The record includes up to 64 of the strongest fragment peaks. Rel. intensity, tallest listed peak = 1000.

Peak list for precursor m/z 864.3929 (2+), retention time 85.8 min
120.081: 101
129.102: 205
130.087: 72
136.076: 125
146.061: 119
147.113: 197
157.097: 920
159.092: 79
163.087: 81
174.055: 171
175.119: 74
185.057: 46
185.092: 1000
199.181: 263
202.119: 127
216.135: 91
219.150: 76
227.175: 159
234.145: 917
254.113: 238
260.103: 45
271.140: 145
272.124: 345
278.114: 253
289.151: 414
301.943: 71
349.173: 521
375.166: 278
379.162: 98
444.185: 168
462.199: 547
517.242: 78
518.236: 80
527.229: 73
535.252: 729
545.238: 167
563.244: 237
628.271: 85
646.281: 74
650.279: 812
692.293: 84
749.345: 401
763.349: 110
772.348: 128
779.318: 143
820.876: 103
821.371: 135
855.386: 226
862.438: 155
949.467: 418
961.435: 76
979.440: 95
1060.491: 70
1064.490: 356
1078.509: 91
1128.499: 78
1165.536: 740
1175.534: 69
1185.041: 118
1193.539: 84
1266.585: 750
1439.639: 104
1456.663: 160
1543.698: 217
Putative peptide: SPSW[Trp->Kynurenin]TTDSLVDWDSK
ID confidence: good
Modifications: oxidation to kynurenine on W4
Molecular formula: C75H110N18O29
Error: +1.5 ppm
Bonds covered: 14 of 14
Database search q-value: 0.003
Labelled peaks: [(147.11, "y1+"), (234.15, "y2+"), (349.17, "y3+"), (535.25, "y4+"), (650.28, "y5+"), (749.35, "y6+"), (862.44, "y7+"), (949.47, "y8+"), (1064.49, "y9+"), (1165.54, "y10+"), (1266.59, "y11+"), (1456.66, "y12+"), (1543.70, "y13+"), (772.35, "y13++"), (820.88, "y14++"), (185.09, "b2+"), (272.12, "b3+"), (462.20, "b4+"), (563.24, "b5+"), (779.32, "b7+"), (979.44, "b9+"), (1078.51, "b10+"), (1193.54, "b11+"), (129.10, "y1-H2O+"), (130.09, "y1-NH3+"), (216.14, "y2-H2O+"), (517.24, "y4-H2O+"), (1439.64, "y12-NH3+"), (763.35, "y13-H2O++"), (254.11, "b3-H2O+"), (444.19, "b4-H2O+"), (545.24, "b5-H2O+"), (646.28, "b6-H2O+"), (961.44, "b9-H2O+"), (1060.49, "b10-H2O+"), (1175.53, "b11-H2O+"), (157.10, "a2+"), (855.39, "prec-H2O++"), (260.10, "int SW[Trp->Kynurenin]-H2O"), (278.11, "int SW[Trp->Kynurenin]"), (375.17, "int PSW[Trp->Kynurenin]"), (379.16, "int SW[Trp->Kynurenin]T"), (692.29, "int PSW[Trp->Kynurenin]TTD"), (159.09, "W immonium"), (821.37, "y14++ iso1")]

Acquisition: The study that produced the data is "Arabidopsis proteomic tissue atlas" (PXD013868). Source species: Arabidopsis thaliana. Conditions of this sample: strain: Columbia-0; genotype: wild type. The peptides come from proteins digested with trypsin. Acquisition: HCD on Q Exactive HF.